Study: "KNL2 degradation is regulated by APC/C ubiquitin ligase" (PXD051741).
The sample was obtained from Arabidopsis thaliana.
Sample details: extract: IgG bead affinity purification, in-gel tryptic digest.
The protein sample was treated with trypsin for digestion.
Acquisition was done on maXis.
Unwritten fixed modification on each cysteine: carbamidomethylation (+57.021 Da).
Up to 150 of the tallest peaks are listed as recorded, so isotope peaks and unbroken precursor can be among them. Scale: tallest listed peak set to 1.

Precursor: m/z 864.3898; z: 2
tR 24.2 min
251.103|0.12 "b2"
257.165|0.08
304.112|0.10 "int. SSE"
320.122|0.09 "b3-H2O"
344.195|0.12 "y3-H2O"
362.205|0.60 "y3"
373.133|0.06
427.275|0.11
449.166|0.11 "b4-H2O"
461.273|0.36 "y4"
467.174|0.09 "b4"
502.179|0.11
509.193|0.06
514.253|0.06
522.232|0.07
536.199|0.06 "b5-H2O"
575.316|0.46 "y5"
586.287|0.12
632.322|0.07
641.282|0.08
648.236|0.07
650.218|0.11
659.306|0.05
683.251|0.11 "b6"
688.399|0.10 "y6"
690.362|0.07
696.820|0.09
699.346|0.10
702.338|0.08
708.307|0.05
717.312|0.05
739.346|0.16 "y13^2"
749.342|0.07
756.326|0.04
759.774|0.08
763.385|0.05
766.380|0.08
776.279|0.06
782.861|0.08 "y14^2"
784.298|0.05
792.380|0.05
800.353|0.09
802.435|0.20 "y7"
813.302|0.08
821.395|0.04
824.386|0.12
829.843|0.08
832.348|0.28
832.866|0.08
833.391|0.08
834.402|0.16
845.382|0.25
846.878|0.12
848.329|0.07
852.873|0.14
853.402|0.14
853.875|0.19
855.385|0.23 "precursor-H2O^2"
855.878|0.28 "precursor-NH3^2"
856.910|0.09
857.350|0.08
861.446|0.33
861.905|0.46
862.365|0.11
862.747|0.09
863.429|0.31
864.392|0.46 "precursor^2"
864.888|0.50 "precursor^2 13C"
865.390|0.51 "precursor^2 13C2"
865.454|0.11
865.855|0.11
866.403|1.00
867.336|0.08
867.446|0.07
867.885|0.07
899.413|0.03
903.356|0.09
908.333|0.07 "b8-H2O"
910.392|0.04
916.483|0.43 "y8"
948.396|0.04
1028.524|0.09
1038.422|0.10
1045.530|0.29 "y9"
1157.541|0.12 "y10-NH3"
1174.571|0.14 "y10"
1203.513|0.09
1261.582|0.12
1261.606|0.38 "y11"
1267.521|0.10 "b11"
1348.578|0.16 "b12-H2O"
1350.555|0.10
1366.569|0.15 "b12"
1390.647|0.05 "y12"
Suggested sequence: YSSESEENNLNVSQK (prob. 99%)
Mods: none | Chemical formula: C70H110N20O31 | Calculated mass: 1726.7646 Da | Precursor mass error: +0.3 ppm | Intensity explained: 47% | Backbone bonds with an ion: 12 of 14